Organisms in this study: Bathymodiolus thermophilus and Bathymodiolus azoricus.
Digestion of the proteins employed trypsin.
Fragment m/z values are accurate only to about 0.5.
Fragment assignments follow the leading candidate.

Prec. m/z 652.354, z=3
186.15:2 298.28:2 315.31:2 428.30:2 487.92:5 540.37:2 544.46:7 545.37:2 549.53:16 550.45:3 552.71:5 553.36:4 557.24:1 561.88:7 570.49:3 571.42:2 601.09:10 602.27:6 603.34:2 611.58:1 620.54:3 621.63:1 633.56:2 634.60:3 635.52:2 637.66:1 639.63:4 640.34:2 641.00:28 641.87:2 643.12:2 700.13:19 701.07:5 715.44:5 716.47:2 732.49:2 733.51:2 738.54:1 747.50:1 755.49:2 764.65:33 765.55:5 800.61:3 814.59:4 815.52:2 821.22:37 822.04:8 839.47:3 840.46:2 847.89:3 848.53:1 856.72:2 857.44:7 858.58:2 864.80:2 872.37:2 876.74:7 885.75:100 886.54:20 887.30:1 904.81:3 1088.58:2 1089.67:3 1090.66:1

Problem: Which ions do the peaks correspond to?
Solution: 487.92 -> y8^2 | 601.09 -> y10^2 +IL | 700.13 -> y12^2 +VV | 764.65 -> y13^2 +E | 821.22 -> y14^2 +L | 885.75 -> y15^2 +E | 315.31 -> b3 +GQE | 428.30 -> b4 +L

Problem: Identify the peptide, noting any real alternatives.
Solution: GQELEVVILNIDAEKER 99%

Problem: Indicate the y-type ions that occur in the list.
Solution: y8, y10, y12, y13, y14 and y15.

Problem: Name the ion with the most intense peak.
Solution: m/z 885.75 = y15^2; the last 15 residues (ELEVVILNIDAEKER), charge 2+.